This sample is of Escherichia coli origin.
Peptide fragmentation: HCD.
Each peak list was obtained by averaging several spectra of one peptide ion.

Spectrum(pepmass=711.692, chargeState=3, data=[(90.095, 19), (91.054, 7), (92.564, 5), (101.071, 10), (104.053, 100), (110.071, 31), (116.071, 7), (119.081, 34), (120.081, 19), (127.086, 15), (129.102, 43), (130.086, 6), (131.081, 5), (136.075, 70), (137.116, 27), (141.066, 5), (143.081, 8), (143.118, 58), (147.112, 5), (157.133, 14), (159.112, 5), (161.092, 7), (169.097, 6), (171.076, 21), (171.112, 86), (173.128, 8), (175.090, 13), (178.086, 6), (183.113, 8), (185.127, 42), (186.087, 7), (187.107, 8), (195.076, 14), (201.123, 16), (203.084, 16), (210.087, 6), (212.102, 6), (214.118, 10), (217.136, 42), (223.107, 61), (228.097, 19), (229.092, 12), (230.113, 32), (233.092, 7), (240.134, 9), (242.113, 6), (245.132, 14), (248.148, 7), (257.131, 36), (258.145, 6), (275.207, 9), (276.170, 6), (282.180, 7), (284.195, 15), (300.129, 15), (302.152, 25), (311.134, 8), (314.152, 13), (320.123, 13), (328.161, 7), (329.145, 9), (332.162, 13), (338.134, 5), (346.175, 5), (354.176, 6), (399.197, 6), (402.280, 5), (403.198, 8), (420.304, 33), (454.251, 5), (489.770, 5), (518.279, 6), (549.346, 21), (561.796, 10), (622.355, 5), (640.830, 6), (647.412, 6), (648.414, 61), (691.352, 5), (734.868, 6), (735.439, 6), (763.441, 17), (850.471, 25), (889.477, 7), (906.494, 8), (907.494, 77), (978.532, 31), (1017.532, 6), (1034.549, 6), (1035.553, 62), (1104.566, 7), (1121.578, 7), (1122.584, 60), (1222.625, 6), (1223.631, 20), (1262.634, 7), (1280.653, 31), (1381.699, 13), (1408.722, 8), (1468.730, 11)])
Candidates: {"VAMLSYSTGTSGAGSDVEK[+8.0142]VR[+10.0083]": "99%"}
Chemical formula: C76[13C]12H147N19[15N]6O33S; Calculated monoisotopic mass: 2132.0539 Da; Bonds covered: 17 of 20; Organism: Escherichia coli
Ion assignments:
104.053: imm. M
136.075: imm. Y
143.118: a2
171.112: b2
173.128: int LS-28
175.090: int AM-28
183.113: int LS-18
185.127: y1
186.087: int GAG
201.123: int LS
203.084: int AM
217.136: int ML-28
245.132: int ML
284.195: y2
302.152: b3
314.152: int MLS-18
320.123: int SYS-18
332.162: int MLS
338.134: int SYS
403.198: int AMLS
420.304: y3
454.251: y8^2+
489.770: y9^2+
518.279: y10^2+
549.346: y4
561.796: y11^2+
640.830: y13^2+
648.414: y5
691.352: y14^2+
734.868: y15^2+
763.441: y6
850.471: y7
889.477: y8-18
907.494: y8
978.532: y9
1035.553: y10
1104.566: y11-18
1122.584: y11
1223.631: y12
1262.634: y13-18
1280.653: y13
1381.699: y14
1468.730: y15